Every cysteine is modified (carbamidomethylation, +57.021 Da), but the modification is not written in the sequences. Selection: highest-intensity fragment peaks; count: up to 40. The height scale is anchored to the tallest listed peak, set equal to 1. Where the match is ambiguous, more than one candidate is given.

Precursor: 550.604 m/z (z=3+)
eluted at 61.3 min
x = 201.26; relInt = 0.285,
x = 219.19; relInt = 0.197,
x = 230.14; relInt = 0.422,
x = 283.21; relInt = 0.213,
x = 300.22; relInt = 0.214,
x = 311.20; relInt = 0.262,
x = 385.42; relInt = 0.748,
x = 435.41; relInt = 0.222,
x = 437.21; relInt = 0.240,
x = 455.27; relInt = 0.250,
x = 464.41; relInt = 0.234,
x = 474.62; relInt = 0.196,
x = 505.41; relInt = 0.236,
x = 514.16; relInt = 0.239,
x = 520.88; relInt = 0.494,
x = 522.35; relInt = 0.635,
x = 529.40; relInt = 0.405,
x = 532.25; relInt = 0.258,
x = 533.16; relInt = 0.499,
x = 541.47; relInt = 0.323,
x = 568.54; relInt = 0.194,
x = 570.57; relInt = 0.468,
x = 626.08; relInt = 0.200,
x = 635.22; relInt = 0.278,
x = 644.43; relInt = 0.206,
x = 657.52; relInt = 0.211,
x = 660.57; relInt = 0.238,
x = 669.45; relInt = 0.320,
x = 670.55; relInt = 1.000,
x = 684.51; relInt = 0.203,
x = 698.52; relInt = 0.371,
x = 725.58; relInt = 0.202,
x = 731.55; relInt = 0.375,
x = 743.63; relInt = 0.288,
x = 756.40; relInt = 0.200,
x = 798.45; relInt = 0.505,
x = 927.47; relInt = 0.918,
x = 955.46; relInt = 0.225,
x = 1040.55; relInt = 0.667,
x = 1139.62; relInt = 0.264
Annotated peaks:
385.42 y3
522.35 y4
669.45 y5
798.45 y6
927.47 y7
464.41 y7 2+
1040.55 y8
520.88 y8 2+
1139.62 y9
570.57 y9 2+
635.22 y10 2+
670.55 y11 2+
311.20 b2
505.41 y4-NH3
455.27 y7-H2O 2+
626.08 y10-H2O 2+
283.21 a2
Possible peptides:
1. YM[Oxidation]AEVLEEFHPIR (99%)
Elemental formula: C75H112N18O22S; Share of listed intensity explained: 55%; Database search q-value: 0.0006; Source protein: NADH dehydrogenase [ubiquinone] 1 subunit C2 (NDUFC2, A0A6J0V4Y8); Residues: 101-113

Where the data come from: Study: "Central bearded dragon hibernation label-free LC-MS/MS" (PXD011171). The origin of the sample is Pogona vitticeps. Protease for the digest: trypsin. Spectra were acquired on Orbitrap Fusion Lumos. Fragment tolerance: 0.5 m/z.